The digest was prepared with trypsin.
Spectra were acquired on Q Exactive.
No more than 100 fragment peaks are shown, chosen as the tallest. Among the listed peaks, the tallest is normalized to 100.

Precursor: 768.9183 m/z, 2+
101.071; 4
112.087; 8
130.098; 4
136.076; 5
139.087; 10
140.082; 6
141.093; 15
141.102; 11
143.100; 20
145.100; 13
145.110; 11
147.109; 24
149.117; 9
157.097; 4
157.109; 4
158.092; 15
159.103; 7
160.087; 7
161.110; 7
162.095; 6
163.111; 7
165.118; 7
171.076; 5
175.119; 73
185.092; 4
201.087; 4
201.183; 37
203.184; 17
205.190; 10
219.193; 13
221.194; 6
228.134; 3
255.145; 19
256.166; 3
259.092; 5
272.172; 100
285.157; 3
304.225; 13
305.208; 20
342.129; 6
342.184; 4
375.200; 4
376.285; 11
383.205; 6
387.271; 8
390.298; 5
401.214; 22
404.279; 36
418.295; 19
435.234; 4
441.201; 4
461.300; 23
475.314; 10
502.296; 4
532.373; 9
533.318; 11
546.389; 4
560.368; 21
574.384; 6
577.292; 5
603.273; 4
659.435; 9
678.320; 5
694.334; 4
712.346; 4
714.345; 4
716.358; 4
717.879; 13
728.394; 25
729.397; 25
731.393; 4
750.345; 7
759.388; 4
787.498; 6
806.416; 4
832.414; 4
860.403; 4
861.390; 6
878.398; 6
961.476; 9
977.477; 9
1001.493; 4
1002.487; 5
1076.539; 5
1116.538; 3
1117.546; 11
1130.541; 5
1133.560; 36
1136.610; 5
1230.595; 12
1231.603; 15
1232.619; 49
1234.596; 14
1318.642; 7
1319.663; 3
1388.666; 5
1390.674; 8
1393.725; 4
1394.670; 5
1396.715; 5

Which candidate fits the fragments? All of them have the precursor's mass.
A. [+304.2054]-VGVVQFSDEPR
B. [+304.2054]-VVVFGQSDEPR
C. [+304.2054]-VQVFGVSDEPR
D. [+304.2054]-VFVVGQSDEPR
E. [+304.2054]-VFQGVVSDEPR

(A)

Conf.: 0.99
Peak assignments: [(175.119, "y1"), (272.172, "y2"), (401.214, "y3"), (603.273, "y5"), (750.345, "y6"), (878.398, "y7"), (977.477, "y8"), (1076.539, "y9"), (1133.560, "y10"), (404.279, "b1"), (461.300, "b2"), (560.368, "b3"), (659.435, "b4"), (787.498, "b5"), (1136.610, "b8"), (157.109, "y1-H2O"), (158.092, "y1-NH3"), (255.145, "y2-NH3"), (383.205, "y3-H2O"), (860.403, "y7-H2O"), (1116.538, "y10-NH3"), (376.285, "a1"), (532.373, "a3"), (256.166, "int(GVV)"), (342.129, "int(DEP)"), (375.200, "int(VQF)"), (101.071, "imm(Q)"), (112.087, "imm(R-NH3)")]